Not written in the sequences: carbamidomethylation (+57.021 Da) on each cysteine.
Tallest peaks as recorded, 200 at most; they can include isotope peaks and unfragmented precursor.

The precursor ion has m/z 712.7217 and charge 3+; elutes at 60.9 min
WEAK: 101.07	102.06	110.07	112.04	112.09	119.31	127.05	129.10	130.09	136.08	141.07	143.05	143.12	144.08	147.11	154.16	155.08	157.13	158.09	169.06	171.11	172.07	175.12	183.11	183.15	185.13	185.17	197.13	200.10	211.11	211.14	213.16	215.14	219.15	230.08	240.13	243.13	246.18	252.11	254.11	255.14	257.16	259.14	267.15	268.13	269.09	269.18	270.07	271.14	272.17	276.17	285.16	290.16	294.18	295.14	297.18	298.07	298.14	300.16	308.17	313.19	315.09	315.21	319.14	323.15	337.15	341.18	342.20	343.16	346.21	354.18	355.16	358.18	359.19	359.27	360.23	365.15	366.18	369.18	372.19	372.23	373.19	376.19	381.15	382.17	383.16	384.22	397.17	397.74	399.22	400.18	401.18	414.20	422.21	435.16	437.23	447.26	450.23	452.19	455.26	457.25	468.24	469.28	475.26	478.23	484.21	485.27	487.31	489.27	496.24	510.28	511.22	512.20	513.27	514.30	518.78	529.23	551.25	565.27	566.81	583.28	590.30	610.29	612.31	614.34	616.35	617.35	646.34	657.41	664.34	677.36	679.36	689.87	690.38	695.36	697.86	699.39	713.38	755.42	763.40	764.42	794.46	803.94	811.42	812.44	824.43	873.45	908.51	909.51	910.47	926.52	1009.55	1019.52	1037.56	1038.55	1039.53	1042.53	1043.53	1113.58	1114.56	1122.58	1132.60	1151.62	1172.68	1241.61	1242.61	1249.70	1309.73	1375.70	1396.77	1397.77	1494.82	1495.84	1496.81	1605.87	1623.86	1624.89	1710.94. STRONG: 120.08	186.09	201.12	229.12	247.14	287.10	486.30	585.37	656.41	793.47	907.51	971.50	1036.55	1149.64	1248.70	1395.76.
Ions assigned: 102.06 imm. E, 110.07 imm. H, 112.09 imm. R-NH3, 120.08 imm. F, 143.12 int(GL-CO), 144.08 int(NG-CO), 158.09 y1-NH3, 171.11 int(GL), 172.07 int(NG), 175.12 y1, 183.15 int(PL-CO), 185.17 int(VL-CO), 197.13 int(VP), 201.12 a2, 211.11 b2-H2O, 211.14 int(PL), 213.16 int(VL), 215.14 int(LT), 219.15 int(VF-CO), 229.12 b2, 230.08 int(DN), 243.13 int(LE), 247.14 int(VF), 252.11 int(NH), 259.14 y2-NH3, 276.17 y2, 285.16 int(NGL), 287.10 int(DNG), 300.16 int(GLE), 308.17 int(HAV), 323.15 int(NHA), 342.20 int(LEV), 343.16 b3, 346.21 int(VFV), 358.18 int(EVF-H2O), 360.23 int(FVL), 372.19 a4, 372.23 y3-NH3, 373.19 a4 isotope, 376.19 int(EVF), 382.17 b4-H2O, 383.16 b4-NH3, 399.22 int(GLEV), 400.18 b4, 414.20 int(NGLE), 422.21 int(NHAV), 452.19 int(ENHA), 469.28 y4-NH3, 475.26 int(EVFV), 485.27 a5, 486.30 y4, 487.31 y4 isotope, 489.27 int(LEVF), 496.24 b5-NH3, 513.27 b5, 518.78 y9^2+, 566.81 y10-NH3^2+, 585.37 y5, 616.35 y11-NH3^2+, 656.41 y6, 657.41 y6 isotope, 689.87 y12-NH3^2+, 793.47 y7, 803.94 y14-NH3^2+, 812.44 y14^2+, 907.51 y8, 908.51 y8 isotope, 909.51 y8 2nd isotope, 1019.52 y9-NH3, 1036.55 y9, 1037.56 y9 isotope, 1132.60 y10-NH3, 1149.64 y10, 1248.70 y11, 1249.70 y11 isotope, 1395.76 y12, 1396.77 y12 isotope, 1397.77 y12 2nd isotope, 1605.87 y14-H2O
Shortlist:
  LDNGLEVFVLENHAVPLTR: very strong, 99%
Mods: none | Elemental formula: C96H154N26O29 | Calculated monoisotopic mass: 2135.1375 Da | Explained intensity: 64% | Order not fixed by the main ion series: L1-D2, E6-V7, P16-L17

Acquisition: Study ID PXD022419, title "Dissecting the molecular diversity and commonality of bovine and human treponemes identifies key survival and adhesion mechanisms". Recorded for this sample: organism: Treponema pedis; material: cell pellet. The protease here was trypsin. Source instrument: Q Exactive.